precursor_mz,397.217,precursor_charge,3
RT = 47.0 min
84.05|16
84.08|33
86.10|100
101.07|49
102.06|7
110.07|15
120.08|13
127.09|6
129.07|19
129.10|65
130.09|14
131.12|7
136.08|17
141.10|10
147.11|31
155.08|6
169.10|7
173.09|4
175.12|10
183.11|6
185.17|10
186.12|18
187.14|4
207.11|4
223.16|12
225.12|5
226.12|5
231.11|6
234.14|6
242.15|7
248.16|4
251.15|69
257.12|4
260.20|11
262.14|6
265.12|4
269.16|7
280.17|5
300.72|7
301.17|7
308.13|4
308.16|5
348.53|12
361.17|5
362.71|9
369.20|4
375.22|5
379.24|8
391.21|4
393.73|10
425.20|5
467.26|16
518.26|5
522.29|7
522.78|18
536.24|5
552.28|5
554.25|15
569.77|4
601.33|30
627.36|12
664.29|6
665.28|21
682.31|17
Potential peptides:
1. GAQFGKPQQTK, probability 0.99
Modified residues: none | Chemical formula: C52H84N16O16 | Theoretical neutral mass: 1188.6251 Da | Explained intensity: 39% | Protein match: Eukaryotic translation initiation factor 4B (TIF3, P34167) | Order taken from the database: G1-A2, G5-K6, P7-Q9
Ion assignments: y1 (147.11) | y2 (248.16) | y5 (601.33) | y5^2 (301.17) | y7^2 (393.73) | y8^2 (467.26) | b2 (129.07) | b3 (257.12) | y1-18 (129.10) | y1-17 (130.09) | y9-18^2 (522.29) | y9-17^2 (522.78) | a2 (101.07) | precursor-18^3 (391.21) | imm Q-17 (84.05) | imm K-17 (84.08) | imm F (120.08)

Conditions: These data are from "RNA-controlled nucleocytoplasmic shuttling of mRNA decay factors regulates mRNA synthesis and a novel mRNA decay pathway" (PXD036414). Source species: Saccharomyces cerevisiae. Recorded for this sample: treatment: anti-FLAG pull-down (bait Xrn1-FLAG); extract: SDS-PAGE in-gel tryptic digest. Digestion protease: trypsin. The peptide ions were fragmented by HCD; the mass spectrometer was Q Exactive.